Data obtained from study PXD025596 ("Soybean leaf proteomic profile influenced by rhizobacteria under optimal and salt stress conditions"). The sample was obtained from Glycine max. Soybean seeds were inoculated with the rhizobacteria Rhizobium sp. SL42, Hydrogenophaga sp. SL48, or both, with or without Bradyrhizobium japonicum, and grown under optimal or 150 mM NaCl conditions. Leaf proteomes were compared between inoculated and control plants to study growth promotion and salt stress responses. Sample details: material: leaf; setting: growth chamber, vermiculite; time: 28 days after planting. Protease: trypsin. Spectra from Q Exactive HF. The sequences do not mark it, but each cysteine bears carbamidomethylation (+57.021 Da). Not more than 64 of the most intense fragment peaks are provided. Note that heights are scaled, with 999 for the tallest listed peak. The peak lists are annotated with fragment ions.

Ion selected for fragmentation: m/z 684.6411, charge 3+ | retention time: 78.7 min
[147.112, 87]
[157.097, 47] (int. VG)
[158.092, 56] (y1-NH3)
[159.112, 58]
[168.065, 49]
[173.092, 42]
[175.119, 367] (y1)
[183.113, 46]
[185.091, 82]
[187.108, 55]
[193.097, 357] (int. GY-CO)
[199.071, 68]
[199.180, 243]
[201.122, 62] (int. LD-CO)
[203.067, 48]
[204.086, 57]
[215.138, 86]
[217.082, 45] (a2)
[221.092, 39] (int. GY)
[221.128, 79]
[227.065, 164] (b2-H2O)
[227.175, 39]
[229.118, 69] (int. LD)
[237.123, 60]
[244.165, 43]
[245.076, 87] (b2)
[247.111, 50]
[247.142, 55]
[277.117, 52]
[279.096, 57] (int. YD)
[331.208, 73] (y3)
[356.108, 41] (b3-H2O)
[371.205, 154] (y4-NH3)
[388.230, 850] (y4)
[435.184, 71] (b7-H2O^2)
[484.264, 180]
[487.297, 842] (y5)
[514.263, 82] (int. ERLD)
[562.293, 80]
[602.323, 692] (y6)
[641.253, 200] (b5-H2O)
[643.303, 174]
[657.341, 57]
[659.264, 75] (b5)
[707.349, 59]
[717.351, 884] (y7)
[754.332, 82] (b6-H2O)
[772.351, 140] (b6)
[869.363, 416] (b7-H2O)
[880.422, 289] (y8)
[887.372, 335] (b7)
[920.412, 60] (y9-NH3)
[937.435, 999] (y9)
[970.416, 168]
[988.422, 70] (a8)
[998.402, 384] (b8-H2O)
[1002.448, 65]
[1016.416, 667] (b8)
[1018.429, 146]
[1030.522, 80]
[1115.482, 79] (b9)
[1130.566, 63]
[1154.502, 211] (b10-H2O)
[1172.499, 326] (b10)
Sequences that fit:
* EDEERLDEVGYDDVGGVR [0.99]
Modified residues: none
Elemental formula: C84H130N24O36
Calculated mass: 2050.9080 Da
Precursor mass error: -3.2 ppm
Explained intensity: 80%
Residues the ladder does not order: E1-D2, E3-R5, G16-V17